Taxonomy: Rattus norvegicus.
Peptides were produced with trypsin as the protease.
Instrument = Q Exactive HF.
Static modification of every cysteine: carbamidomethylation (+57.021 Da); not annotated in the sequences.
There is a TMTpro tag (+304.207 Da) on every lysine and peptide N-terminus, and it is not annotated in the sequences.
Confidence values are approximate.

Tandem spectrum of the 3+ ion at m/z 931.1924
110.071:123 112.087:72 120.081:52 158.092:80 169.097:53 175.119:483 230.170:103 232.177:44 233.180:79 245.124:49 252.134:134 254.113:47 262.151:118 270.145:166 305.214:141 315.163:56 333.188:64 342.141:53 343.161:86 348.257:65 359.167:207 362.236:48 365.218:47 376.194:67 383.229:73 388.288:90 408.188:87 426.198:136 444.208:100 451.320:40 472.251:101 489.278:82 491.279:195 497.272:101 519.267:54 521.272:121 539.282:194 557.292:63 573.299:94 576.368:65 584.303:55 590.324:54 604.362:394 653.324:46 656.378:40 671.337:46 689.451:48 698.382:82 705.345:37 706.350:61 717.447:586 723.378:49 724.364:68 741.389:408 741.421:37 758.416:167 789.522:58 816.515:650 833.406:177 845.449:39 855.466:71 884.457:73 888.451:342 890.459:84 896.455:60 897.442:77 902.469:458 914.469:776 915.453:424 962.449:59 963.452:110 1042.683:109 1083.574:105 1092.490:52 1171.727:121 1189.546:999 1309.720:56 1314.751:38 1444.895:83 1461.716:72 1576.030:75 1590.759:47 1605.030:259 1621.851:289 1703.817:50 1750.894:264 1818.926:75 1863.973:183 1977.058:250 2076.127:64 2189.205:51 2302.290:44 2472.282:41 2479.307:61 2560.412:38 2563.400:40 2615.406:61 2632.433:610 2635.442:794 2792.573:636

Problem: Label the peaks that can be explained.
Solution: 175.119 = y1, 333.188 = y3, 519.267 = y4, 705.345 = y5, 833.406 = y6, 962.449 = y7, 362.236 = b1, 491.279 = b2, 604.362 = b3, 717.447 = b4, 816.515 = b5, 1042.683 = b7, 1171.727 = b8, 158.092 = y1-NH3, 576.368 = a3, 689.451 = a4, 112.087 = immonium R-NH3, 305.214 = cleaved tag

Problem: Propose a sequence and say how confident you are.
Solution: GELLVIIEKPEEQWWSAR, probable

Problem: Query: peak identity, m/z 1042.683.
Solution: m/z 1042.683 is identified as b7, representing the first 7 residues (GELLVII), charge 1+.

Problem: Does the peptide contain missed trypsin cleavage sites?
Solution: Zero missed sites.

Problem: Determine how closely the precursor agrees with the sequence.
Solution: theoretical_mz=931.1928; error=-0.4 ppm.